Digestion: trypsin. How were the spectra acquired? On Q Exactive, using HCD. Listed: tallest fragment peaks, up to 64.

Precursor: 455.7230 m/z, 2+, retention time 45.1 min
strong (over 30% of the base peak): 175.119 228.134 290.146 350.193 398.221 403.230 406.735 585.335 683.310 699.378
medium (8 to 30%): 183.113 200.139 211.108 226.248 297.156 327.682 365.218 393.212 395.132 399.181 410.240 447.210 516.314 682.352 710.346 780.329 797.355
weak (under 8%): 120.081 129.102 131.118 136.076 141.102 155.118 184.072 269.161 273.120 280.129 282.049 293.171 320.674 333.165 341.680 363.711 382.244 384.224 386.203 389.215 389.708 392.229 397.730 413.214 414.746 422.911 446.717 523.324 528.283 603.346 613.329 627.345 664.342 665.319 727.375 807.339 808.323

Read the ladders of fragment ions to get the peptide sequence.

The precursor ion (m/z 455.7230, charge 2+) has a neutral mass of 909.431 Da.

y series, reading in from the C-terminus, initial value water plus a proton (19.018):
y1 175.119: +156.101 = R
y2 290.146: +115.027 = D
y3 403.230: +113.084 = L/I
y4 516.314: +113.084 = L/I
y5 683.310: +166.996 = S(+79.97)
y6 797.355: +114.045 = N
From the last y ion to the intact peptide (MH+): 113.08 = L/I

b ions: N-terminus first, starting mass one proton (1.007):
b2 228.134: +227.127 = possibly A + R, or L/I + N, or Q + V
b3 395.132: +166.998 = S(+79.97)

Peptide matched to the spectrum: LNS(+79.97)IIDR, computed mass 909.432 Da. The steps do not tell L from I, so the letters chosen there are not shown by the ladders.

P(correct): 99%
Fragment matches: 699.378 is y6-H3PO4 | 585.335 is y5-H3PO4 | 403.230 is y3 | 228.134 is b2 | 406.735 is precursor-H3PO4 2+ | 683.310 is y5 | 175.119 is y1 | 290.146 is y2 | 350.193 is y6-H3PO4 2+ | 516.314 is y4 | 797.355 is y6 | 297.156 is b3-H3PO4 | 211.108 is b2-NH3 | 447.210 is precursor-NH3 2+ | 780.329 is y6-NH3 | 399.181 is y6 2+ | 410.240 is b4-H3PO4 | 395.132 is b3 | 200.139 is a2 | 293.171 is y5-H3PO4 2+ | 446.717 is precursor-H2O 2+ | 282.049 is int. NS(+79.97) | 273.120 is y2-NH3 | 523.324 is b5-H3PO4 | 386.203 is y3-NH3